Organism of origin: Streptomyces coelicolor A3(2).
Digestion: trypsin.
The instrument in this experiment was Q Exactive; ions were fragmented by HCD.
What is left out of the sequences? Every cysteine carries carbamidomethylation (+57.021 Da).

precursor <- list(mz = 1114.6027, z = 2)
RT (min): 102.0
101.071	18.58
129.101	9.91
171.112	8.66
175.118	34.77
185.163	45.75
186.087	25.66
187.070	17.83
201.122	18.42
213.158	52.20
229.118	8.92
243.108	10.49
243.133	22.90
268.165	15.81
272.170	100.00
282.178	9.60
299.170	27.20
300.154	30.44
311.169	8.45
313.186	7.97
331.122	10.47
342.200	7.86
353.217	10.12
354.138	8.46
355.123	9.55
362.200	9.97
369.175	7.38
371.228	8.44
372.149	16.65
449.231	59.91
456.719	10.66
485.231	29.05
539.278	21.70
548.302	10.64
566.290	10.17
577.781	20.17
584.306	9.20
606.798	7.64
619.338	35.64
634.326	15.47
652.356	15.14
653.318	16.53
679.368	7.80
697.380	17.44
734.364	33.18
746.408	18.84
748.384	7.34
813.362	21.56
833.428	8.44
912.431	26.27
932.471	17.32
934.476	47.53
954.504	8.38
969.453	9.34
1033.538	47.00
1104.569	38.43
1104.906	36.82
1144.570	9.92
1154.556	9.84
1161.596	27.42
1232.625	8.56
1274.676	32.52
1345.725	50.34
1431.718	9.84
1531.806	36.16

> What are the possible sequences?
VLGQGEISVALQVTVDAVSGSAK (99%)

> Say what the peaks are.
101.071 immonium Q; 129.101 y1-H2O; 171.112 int LG; 185.163 a2; 186.087 int GQ; 187.070 int GE; 201.122 y2-NH3; 213.158 b2; 243.108 int GQG; 243.133 int EI; 299.170 int LGQ; 300.154 int GEI; 313.186 int ALQ; 362.200 y4; 371.228 int ISVA; 372.149 int GQGE; 449.231 y5; 548.302 y6; 566.290 b6-H2O; 584.306 b6; 619.338 y7; 679.368 b7-H2O; 697.380 b7; 734.364 y8; 833.428 y9; 934.476 y10; 954.504 b10; 1033.538 y11; 1144.570 y12-NH3; 1161.596 y12; 1274.676 y13; 1345.725 y14; 1531.806 y16

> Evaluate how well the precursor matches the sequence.
From the calculated m/z, 1114.6103, an error of -6.8 ppm follows.

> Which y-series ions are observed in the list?
y4, y5, y6, y7, y8, y9, y10, y11, y12, y13, y14 and y16.

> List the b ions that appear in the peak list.
b2, b6, b7 and b10.